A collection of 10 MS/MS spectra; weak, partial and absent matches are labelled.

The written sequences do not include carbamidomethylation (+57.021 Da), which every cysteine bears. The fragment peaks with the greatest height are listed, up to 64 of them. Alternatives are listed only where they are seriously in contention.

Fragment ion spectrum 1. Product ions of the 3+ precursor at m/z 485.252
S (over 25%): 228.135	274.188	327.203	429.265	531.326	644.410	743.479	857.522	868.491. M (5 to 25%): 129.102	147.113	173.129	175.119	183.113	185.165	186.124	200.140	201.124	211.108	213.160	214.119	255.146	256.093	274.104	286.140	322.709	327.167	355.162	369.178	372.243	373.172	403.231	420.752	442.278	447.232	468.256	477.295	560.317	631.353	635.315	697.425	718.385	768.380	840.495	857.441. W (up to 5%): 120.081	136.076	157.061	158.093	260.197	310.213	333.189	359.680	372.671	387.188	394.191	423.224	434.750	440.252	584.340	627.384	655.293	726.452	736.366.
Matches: unassigned

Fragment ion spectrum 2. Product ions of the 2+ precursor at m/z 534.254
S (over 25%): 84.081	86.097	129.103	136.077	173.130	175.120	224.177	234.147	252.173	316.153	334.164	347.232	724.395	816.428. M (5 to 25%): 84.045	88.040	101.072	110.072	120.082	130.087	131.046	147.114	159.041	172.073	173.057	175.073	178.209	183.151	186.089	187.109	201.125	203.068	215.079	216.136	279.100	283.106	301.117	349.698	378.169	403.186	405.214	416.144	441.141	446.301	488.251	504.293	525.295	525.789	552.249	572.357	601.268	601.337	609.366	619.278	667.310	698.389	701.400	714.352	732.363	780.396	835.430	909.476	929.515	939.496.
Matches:
- [Acetyl]-DGQDYVISK at M+1 (prob. 0.90)
Monoisotopic mass: 1065.4979 Da
Residues whose order the peaks leave open: G2-Q3
Fragment matches: {"Imm-Q-NH3": 84.045, "Imm-K-NH3": 84.081, "Imm-L/I": 86.097, "Imm-D": 88.040, "Imm-Q": 101.072, "y1-H2O+": 129.103, "y1-NH3+": 130.087, "Imm-Y": 136.077, "y1+": 147.114, "y2-H2O+": 216.136, "y2+": 234.147, "int GQD": 301.117, "y3+": 347.232, "int DYV": 378.169, "y4+": 446.301, "y5+": 609.366, "y6+": 724.395, "y7-NH3+": 835.430, "y8+": 909.476}

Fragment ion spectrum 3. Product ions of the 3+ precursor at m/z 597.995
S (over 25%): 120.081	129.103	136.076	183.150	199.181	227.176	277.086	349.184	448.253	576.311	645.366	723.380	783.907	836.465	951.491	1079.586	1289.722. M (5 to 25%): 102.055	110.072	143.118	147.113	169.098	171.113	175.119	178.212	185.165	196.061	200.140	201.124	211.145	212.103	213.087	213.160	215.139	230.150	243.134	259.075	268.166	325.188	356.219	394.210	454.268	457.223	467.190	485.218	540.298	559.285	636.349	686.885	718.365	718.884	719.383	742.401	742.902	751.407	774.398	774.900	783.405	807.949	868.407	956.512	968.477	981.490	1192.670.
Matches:
- LIEM[Oxidation]PIKDLFQVSSR (prob. 0.99)
Monoisotopic mass: 1790.9601 Da
Residues whose order the peaks leave open: none
Fragment matches: {"Imm-E": 102.055, "Imm-F": 120.081, "y1+": 175.119, "int PI-CO": 183.150, "a2+": 199.181, "int PI": 211.145, "int IE-CO": 215.139, "b2+": 227.176, "int IE": 243.134, "int EM[Oxidation]-H2O": 259.075, "int EM[Oxidation]": 277.086, "y3+": 349.184, "b3+": 356.219, "y4+": 448.253, "int PIKD": 454.268, "y9++": 540.298, "y5-NH3+": 559.285, "y5+": 576.311, "y11++": 645.366, "y12-CH4SO++": 686.885, "y12++": 718.884, "y12++ isotope": 719.383, "y6+": 723.380, "y13-CH4SO++": 751.407, "y13-H2O++": 774.398, "y13-H2O++ isotope": 774.900, "y13++": 783.405, "y13++ isotope": 783.907, "y7+": 836.465, "y8+": 951.491, "b8+": 956.512, "y9+": 1079.586, "y10+": 1192.670, "y11+": 1289.722}

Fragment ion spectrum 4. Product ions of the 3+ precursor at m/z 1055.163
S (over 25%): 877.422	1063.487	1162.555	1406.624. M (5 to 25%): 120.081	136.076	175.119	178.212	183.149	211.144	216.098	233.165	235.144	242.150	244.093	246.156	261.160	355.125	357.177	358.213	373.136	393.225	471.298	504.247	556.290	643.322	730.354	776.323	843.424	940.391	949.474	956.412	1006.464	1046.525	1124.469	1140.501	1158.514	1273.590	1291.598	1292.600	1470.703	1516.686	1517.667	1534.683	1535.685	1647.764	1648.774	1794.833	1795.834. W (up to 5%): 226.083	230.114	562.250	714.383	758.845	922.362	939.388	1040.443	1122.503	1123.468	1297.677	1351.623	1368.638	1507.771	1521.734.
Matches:
- VYSNTNNYTTPIFIQDEVGEFSSYFAR at M+1 (prob. 0.90)
Monoisotopic mass: 3161.4618 Da
Residues whose order the peaks leave open: V1-Y8, P11-I12
Fragment matches: {"Imm-F": 120.081, "Imm-Y": 136.076, "y1+": 175.119, "int PI-CO": 183.149, "int PI": 211.144, "int NT": 216.098, "int IF-CO": 233.165, "a2+": 235.144, "int IQ": 242.150, "int QD": 244.093, "y2+": 246.156, "int IF": 261.160, "int QDE-H2O": 355.125, "int IQD": 357.177, "int PIF": 358.213, "int QDE": 373.136, "y3+": 393.225, "int PIFI": 471.298, "int FIQD": 504.247, "y4+": 556.290, "y5+": 643.322, "int PIFIQD": 714.383, "y6+": 730.354, "y13-H2O++": 758.845, "b7-NH3+": 776.323, "y7+": 877.422, "b8-NH3+": 939.388, "b8-NH3+ isotope": 940.391, "b8+": 956.412, "y8+": 1006.464, "b9-NH3+": 1040.443, "y9+": 1063.487, "b10-H2O+": 1140.501, "b10+": 1158.514, "y10+": 1162.555, "y11-H2O+": 1273.590, "y11+": 1291.598, "y11+ isotope": 1292.600, "b12-NH3+": 1351.623, "b12+": 1368.638, "y12+": 1406.624, "y13-H2O+": 1516.686, "y13-NH3+": 1517.667, "y13+": 1534.683, "y13+ isotope": 1535.685, "y14+": 1647.764, "y14+ isotope": 1648.774, "y15+": 1794.833, "y15+ isotope": 1795.834}

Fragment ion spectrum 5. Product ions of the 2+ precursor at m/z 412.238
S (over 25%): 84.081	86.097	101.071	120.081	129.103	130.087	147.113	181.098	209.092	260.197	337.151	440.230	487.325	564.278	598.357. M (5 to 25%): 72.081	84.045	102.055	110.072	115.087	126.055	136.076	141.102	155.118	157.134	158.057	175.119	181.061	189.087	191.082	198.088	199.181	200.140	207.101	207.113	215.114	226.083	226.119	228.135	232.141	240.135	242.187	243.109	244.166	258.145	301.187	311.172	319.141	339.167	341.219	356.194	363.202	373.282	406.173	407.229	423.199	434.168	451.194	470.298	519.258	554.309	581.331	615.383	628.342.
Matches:
- [Glu->pyro-Glu]-EPQNLIK (prob. 0.99)
Monoisotopic mass: 822.4600 Da
Residues whose order the peaks leave open: E1-P2
Fragment matches: {"a1+": 84.045, "Imm-K-NH3": 84.081, "Imm-L/I": 86.097, "Imm-Q": 101.071, "Imm-E": 102.055, "y1-H2O+": 129.103, "y1-NH3+": 130.087, "y1+": 147.113, "a2+": 181.098, "b2-H2O+": 191.082, "int NL-CO": 200.140, "b2+": 209.092, "int QN-CO": 215.114, "int PQ": 226.119, "int NL": 228.135, "y2-H2O+": 242.187, "int QN": 243.109, "y4++": 244.166, "y2+": 260.197, "b3-H2O+": 319.141, "b3+": 337.151, "int NLI": 341.219, "int QNL": 356.194, "y3+": 373.282, "a4+": 423.199, "b4-NH3+": 434.168, "b4+": 451.194, "y4-NH3+": 470.298, "y4+": 487.325, "b5+": 564.278, "y5-NH3+": 598.357, "y5+": 615.383}

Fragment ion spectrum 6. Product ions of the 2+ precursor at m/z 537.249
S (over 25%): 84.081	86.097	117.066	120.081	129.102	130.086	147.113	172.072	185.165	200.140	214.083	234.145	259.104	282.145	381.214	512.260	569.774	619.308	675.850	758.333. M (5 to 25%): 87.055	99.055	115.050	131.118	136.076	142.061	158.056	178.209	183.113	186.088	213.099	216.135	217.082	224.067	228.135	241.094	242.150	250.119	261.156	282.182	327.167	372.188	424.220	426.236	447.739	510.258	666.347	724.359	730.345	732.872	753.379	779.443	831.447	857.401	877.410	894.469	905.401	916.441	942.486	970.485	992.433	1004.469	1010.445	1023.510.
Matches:
- [Acetyl]-NYSEIYNK at M+1 (prob. 0.85)
Monoisotopic mass: 1071.4873 Da
Residues whose order the peaks leave open: E4-I5
Fragment matches: {"Imm-K-NH3": 84.081, "Imm-L/I": 86.097, "Imm-N": 87.055, "y1-H2O+": 129.102, "y1-NH3+": 130.086, "Imm-Y": 136.076, "y1+": 147.113, "y2+": 261.156, "y3+": 424.220, "y5+": 666.347, "y6+": 753.379, "y7+": 916.441}

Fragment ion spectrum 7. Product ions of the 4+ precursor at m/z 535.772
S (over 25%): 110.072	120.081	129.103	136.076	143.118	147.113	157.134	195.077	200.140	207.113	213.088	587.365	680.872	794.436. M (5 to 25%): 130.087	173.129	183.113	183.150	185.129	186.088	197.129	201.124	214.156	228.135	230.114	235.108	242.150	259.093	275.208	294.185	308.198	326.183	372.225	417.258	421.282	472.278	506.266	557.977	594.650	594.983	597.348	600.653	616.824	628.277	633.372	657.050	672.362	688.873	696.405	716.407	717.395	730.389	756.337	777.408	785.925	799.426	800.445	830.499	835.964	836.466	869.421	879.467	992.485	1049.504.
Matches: none found

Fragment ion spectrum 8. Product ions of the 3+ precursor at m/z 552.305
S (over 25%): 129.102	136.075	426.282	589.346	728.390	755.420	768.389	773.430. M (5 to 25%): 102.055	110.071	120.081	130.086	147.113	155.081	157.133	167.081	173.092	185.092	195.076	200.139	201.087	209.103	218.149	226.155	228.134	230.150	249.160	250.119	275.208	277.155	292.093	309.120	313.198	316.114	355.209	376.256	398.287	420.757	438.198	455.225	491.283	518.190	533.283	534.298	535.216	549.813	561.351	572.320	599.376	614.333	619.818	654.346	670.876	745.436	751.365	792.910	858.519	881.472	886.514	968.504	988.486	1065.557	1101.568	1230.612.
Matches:
- [Acetyl]-RIIYPSLNYDTKK at M+2 (prob. 0.99)
Monoisotopic mass: 1651.8934 Da
Residues whose order the peaks leave open: R1-Y4
Fragment matches: {"y1-H2O+": 129.102, "y1-NH3+": 130.086, "Imm-Y": 136.075, "y1+": 147.113, "y2+": 275.208, "y3+": 376.256, "y4+": 491.283, "y9++": 533.283, "y5+": 654.346, "y6-NH3+": 751.365, "y6+": 768.389, "y7+": 881.472, "y8+": 968.504, "y9+": 1065.557}

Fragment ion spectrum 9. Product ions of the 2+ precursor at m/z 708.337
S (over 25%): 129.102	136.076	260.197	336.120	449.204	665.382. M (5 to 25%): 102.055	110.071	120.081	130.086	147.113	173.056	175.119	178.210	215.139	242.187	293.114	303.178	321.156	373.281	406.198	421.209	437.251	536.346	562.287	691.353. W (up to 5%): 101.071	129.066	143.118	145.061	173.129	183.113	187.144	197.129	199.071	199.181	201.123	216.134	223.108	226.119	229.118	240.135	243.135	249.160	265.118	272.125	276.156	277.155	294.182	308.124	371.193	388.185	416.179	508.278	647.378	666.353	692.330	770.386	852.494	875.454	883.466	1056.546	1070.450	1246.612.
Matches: unassigned

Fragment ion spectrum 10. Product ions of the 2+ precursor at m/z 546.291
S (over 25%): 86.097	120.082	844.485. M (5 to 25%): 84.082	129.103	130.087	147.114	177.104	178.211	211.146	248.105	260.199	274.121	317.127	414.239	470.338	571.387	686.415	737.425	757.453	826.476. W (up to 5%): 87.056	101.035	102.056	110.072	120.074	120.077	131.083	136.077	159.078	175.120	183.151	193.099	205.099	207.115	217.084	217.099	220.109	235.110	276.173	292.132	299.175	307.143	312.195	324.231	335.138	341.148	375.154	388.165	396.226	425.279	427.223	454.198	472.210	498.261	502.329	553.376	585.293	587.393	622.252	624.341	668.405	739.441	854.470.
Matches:
- [Acetyl]-GFSADTPIIK at M+1 (prob. 0.90)
Monoisotopic mass: 1089.5706 Da
Residues whose order the peaks leave open: G1-F2, P7-I8
Fragment matches: {"Imm-K-NH3": 84.082, "Imm-L/I": 86.097, "Imm-F": 120.082, "y1-H2O+": 129.103, "y1-NH3+": 130.087, "int SA-CO": 131.083, "y1+": 147.114, "int SA": 159.078, "int PI-CO": 183.151, "int FS-CO": 207.115, "int PI": 211.146, "int DT": 217.084, "int FS-H2O": 217.099, "int FS": 235.110, "y2+": 260.199, "int TPI": 312.195, "int PII": 324.231, "int SADT": 375.154, "int TPII": 425.279, "int DTPI": 427.223, "y4+": 470.338, "y5-H2O+": 553.376, "y5+": 571.387, "y6-H2O+": 668.405, "y6+": 686.415, "y7-H2O+": 739.441, "y7+": 757.453, "y8-H2O+": 826.476, "y8+": 844.485}

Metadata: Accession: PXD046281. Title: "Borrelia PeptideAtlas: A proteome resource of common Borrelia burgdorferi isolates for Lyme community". Sample from Borreliella burgdorferi.